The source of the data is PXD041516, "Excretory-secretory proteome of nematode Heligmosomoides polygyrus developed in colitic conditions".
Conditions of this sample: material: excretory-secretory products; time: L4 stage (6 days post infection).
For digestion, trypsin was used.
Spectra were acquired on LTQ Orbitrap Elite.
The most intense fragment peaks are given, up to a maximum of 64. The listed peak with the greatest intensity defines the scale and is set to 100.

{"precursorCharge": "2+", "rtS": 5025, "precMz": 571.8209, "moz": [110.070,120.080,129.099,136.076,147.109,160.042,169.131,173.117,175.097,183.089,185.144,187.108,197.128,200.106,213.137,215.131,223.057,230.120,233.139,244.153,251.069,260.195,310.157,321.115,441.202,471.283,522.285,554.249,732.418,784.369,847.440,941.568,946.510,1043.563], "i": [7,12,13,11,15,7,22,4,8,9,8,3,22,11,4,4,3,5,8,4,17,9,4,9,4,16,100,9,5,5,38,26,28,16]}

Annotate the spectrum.
260.195 [y2+ +IK]; 732.418 [y6+]; 847.440 [y7+ +D]; 946.510 [y8+ +V]; 1043.563 [y9+ +P]; 522.285 [y9++]; 197.128 [b2+ +VP]; 169.131 [a2+]

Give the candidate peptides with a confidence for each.
VPVDELTEIK (99%)

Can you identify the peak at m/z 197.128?
What appears at m/z 197.128 is b2+, namely the first 2 residues (VP), charge 1+.

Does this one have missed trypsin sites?
Count: 0.

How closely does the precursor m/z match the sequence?
The calculated m/z comes out at 571.8188, for an error of +3.7 ppm.